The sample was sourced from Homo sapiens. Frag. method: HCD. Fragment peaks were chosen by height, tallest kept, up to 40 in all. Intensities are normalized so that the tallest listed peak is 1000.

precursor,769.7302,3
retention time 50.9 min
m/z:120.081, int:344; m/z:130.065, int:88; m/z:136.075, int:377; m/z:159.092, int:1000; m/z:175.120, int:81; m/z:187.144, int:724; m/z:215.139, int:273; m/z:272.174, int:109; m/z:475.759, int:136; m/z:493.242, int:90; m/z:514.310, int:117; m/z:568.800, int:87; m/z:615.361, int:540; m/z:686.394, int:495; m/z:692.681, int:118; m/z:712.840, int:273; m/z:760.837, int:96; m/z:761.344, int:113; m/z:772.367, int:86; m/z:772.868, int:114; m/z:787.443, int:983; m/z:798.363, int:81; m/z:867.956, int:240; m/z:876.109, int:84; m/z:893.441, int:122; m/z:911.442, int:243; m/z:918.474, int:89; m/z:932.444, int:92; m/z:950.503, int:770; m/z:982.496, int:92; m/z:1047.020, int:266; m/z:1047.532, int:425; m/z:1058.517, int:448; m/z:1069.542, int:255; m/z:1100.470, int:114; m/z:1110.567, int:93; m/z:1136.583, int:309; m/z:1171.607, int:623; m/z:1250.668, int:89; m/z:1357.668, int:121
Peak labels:
* 120.081 = imm(F)
* 136.075 = imm(Y)
* 159.092 = imm(W)
* 175.120 = y1+
* 187.144 = a2+
* 215.139 = b2+
* 272.174 = y2+
* 475.759 = y8++
* 514.310 = y4+
* 568.800 = y9++
* 615.361 = y5+
* 686.394 = y6+
* 787.443 = y7+
* 798.363 = b7+
* 893.441 = b8-H2O+
* 911.442 = b8+
* 950.503 = y8+
* 982.496 = y16++
* 1047.020 = y17++
* 1058.517 = b9+
* 1136.583 = y9+
* 1171.607 = b10+
* 1357.668 = b11+
Match: TLEETHSIFLWYTATNKPR
Confidence: 0.99
PTMs: none | Monoisotopic mass: 2306.1695 Da | Mass error: -0.3 ppm | Share of listed intensity explained: 77% | Protein match: BTB/POZ domain-containing protein 6 (BTBD6, Q96KE9) | Position in protein: 357-375 | Species: Homo sapiens | Measured neutral mass: 2306.169 Da | Stretches of unproven order: T1-L2, E4-S7, N16-K17